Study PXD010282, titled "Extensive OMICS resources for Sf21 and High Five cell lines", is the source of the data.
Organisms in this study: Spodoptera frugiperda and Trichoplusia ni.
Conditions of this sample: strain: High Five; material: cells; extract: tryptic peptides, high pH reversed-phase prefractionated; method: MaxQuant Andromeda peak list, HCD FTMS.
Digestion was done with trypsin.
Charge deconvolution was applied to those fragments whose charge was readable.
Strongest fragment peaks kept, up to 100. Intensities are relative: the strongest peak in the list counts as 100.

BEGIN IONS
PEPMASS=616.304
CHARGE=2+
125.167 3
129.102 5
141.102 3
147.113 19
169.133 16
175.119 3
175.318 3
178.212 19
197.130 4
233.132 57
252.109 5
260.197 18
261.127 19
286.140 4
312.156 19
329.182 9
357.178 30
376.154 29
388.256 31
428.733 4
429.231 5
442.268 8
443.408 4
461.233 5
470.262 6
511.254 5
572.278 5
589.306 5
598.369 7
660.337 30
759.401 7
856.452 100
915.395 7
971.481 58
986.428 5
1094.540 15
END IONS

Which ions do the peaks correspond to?
147.11 (y1), 461.23 (y4), 660.34 (y6), 759.40 (y7), 856.45 (y8), 428.73 (y8²⁺), 971.48 (y9), 261.13 (b2), 376.15 (b3), 572.28 (b5), 129.10 (y1-H2O), 329.18 (y3-NH3), 197.13 (b2-CH4SO), 312.16 (b3-CH4SO), 233.13 (a2), 511.25 (int PVAQD), 429.23 (y8²⁺ 13C)

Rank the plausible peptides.
- M[Oxidation]IDPVAQDQAK (high, 99%)

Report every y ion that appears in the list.
y1, y4, y6, y7, y8 and y9.